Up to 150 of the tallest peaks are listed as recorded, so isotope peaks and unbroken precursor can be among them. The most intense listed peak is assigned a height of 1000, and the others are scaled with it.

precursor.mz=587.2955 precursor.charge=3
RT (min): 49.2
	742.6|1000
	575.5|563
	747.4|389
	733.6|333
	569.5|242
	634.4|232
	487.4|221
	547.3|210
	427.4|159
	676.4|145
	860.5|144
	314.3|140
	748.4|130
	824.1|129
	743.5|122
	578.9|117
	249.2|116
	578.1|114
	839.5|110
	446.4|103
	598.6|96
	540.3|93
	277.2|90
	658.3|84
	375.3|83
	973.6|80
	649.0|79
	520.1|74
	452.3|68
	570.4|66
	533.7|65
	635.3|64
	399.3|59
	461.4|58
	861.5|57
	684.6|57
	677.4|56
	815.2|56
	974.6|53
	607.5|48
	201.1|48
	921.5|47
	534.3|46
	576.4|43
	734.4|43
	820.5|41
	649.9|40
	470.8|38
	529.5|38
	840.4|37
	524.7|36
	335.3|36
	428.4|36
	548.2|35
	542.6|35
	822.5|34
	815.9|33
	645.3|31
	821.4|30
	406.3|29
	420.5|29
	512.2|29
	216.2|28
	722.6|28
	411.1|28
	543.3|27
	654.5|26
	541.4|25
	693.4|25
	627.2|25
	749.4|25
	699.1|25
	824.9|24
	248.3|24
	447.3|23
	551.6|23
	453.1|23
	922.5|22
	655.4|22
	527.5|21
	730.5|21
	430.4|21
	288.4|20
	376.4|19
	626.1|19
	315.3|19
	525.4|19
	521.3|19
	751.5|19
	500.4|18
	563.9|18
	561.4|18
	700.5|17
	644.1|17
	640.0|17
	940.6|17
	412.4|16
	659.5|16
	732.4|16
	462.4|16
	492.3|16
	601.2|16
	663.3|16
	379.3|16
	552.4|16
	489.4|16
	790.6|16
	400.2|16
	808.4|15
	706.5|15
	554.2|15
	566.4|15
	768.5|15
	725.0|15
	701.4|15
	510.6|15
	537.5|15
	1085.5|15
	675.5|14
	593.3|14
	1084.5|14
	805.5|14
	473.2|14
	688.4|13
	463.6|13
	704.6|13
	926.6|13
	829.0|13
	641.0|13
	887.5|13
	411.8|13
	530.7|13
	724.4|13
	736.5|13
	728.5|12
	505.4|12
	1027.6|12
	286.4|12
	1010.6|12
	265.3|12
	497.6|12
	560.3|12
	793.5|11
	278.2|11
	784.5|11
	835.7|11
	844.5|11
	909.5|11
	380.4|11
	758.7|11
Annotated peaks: 249.2 -> a2; 277.2 -> b2; 288.4 -> y2; 375.3 -> y3; 376.4 -> y3+i; 446.4 -> y4; 447.3 -> y4+i; 461.4 -> b8^2; 470.8 -> y8^2; 547.3 -> y5; 548.2 -> y5+i; 598.6 -> b10-18^2; 658.3 -> b11^2 or y6-18; 676.4 -> y6; 677.4 -> y6+i; 693.4 -> b12^2; 733.6 -> y13-18^2; 742.6 -> y13^2; 820.5 -> b7; 824.1 -> y14^2; 839.5 -> y7; 840.4 -> y7+i; 921.5 -> b8
ID: LYSKPC[+57.0215]ATYETASLR, probability 0.99
Formula: C77H122N20O25S | Calculated monoisotopic mass: 1758.8611 Da | Matched intensity: 34% | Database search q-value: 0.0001

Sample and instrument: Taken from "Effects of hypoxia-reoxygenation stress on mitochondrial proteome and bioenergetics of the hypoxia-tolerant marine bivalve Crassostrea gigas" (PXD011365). The biological source of the sample is Magallana gigas. Sample details: material: gill mitochondria; extract: phosphoprotein-enriched mitochondrial proteins. The proteins had been digested by trypsin. Fragmented by CID. MS2 resolution: low (0.5 m/z tolerance).